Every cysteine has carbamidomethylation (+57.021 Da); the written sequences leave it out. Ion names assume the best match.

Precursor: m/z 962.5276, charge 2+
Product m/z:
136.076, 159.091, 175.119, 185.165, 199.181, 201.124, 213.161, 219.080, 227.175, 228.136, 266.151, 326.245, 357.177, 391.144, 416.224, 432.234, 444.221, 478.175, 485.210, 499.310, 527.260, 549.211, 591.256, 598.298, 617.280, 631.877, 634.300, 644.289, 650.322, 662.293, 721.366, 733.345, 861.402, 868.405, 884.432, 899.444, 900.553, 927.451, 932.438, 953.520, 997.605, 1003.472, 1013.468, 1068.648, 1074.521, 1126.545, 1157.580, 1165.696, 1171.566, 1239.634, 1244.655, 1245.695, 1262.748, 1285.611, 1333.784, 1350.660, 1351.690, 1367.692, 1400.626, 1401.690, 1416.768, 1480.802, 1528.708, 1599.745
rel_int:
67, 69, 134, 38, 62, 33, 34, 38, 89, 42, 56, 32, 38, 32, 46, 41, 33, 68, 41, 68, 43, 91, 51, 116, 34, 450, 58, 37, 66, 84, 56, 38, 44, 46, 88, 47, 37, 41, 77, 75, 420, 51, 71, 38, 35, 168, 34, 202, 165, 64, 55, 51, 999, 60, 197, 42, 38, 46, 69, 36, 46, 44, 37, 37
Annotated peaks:
175.119,y_1 +R
900.553,y_8
997.605,y_9 +P
499.310,y_9^2
1068.648,y_10 +A
1165.696,y_11 +P
1262.748,y_12 +P
631.877,y_12^2
1333.784,y_13 +A
201.124,b_2 +LS
444.221,b_4 +GW
591.256,b_5 +M(ox)
662.293,b_6 +A
527.260,b_5-CH4SO
598.298,b_6-CH4SO
644.289,b_6-H2O
634.300,a_6
953.520,parent-H2O^2
185.165,internal VL-CO
199.181,internal LL-CO
213.161,internal VL
219.080,internal M(ox)A
227.175,internal LL
266.151,internal APP
326.245,internal VLL
391.144,internal GWM(ox)
478.175,internal SGWM(ox)
159.091,imm W
Match: LSGWM(ox)APPAPPTTTVLLR
Posterior probability: 0.90
Elemental formula: C88H142N22O24S
Theoretical neutral mass: 1923.0288 Da
Precursor error: +6.2 ppm
Cleavages seen: 9 of 17
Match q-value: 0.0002
Protein: Bifunctional protein (Ribonuclease H/phosphoglycerate mutase) (FRAAL2221, Q0RNL6)
Neutral mass: 1923.041 Da
Stretches of unproven order: L1-S2, G3-W4, P11-L17
Looks chimeric with: VGAESIQILEYAGNGQFK (2+), giving b_3 228.136, b_4 357.177, y_6 650.322, y_7 721.366, y_8 884.432, y_9 1013.468, y_11 1239.634, y_12 1367.692

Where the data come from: Sample species: Frankia alni ACN14a. Conditions of this sample: strain: ACN14a. Protein digestion was performed with trypsin. Spectrometer: Q Exactive.